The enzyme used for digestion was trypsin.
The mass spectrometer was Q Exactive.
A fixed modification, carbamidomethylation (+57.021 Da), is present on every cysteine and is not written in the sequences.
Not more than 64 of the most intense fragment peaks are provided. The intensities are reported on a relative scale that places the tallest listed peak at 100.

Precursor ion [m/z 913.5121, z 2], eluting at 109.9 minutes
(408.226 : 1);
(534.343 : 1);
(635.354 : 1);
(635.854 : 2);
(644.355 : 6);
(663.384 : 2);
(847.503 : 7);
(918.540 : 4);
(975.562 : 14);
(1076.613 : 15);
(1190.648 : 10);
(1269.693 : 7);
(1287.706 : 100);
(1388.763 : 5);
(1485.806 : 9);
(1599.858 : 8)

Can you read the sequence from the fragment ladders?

The precursor at m/z 913.5121 with charge 2+ has a neutral mass of 1825.010 Da.

y ladder from the C-terminus, baseline water + proton = 19.018:
y ion 534.343: +515.325 = an unresolved gap
y ion 663.384: +129.041 = E
y ion 847.503: +184.119 = a gap that fits A + L/I (order open)
y ion 918.540: +71.037 = A
y ion 975.562: +57.022 = G
y ion 1076.613: +101.051 = T
y ion 1190.648: +114.035 = N
y ion 1287.706: +97.058 = P
y ion 1388.763: +101.057 = T
y ion 1485.806: +97.043 = P
y ion 1599.858: +114.052 = tentatively N, or G + G
From the last y ion to the intact peptide (MH+): 226.16 = tentatively L/I + L/I

Result: <226.16><114.052>PTPNTGA<184.119>E<515.325>, incomplete where a mass is shown.

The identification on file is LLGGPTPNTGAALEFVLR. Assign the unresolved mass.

226.16 = LL (calculated 226.168)
114.052 = GG (calculated 114.043)
184.119 = AL (calculated 184.121)
515.325 = FVLR (calculated 515.322)
Calculated mass 1825.010 Da; observed 1825.010 Da.

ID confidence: 99%
Peak identities:
534.343,y4
635.354,y12-H2O 2+
644.355,y12 2+
663.384,y5
847.503,y7
918.540,y8
975.562,y9
1076.613,y10
1190.648,y11
1269.693,y12-H2O
1287.706,y12
1388.763,y13
1485.806,y14
1599.858,y16